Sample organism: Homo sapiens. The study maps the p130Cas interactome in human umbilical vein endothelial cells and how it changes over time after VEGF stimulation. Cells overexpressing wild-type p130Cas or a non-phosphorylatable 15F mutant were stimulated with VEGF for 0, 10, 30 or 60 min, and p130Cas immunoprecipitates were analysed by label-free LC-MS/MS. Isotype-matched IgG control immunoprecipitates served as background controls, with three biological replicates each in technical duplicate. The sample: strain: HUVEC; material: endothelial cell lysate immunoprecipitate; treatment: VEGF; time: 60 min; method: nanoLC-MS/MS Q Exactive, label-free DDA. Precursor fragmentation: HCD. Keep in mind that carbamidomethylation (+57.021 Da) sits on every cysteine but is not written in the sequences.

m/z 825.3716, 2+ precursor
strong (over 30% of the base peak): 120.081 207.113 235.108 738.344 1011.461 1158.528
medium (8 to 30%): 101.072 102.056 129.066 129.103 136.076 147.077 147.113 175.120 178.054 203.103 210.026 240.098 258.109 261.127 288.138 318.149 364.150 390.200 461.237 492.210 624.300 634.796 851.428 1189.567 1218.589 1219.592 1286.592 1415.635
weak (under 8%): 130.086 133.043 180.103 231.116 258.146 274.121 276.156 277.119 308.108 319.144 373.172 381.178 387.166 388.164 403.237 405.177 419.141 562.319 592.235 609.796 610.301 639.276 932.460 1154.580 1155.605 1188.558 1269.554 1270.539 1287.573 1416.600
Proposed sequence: SFEQFCINYANEK
Estimated probability: 0.99
Mods: only the fixed ones | Matched intensity: 73% | Order not shown by the fragments: S1-F2
Matched peaks: 207.113 -> a2, 235.108 -> b2, 1011.461 -> y8, 1158.528 -> y9, 120.081 -> F immonium, 738.344 -> y6, 129.103 -> y1-H2O, 461.237 -> y4, 240.098 -> internal-EQ-H2O, 364.150 -> b3, 258.109 -> internal-EQ, 390.200 -> y3, 624.300 -> y5, 851.428 -> y7, 147.113 -> y1, 101.072 -> Q immonium, 1286.592 -> y10, 634.796 -> y10-H2O 2+, 102.056 -> E immonium, 1415.635 -> y11, 492.210 -> b4, 136.076 -> Y immonium, 1269.554 -> y10-NH3, 387.166 -> internal-FEQ-H2O, 258.146 -> y2-H2O, 276.156 -> y2, 130.086 -> y1-NH3, 308.108 -> internal-FC, 405.177 -> internal-FEQ, 639.276 -> b5, 388.164 -> internal-CIN, 274.121 -> internal-CI, 133.043 -> C(cam) immonium, 373.172 -> y3-NH3, 277.119 -> internal-FE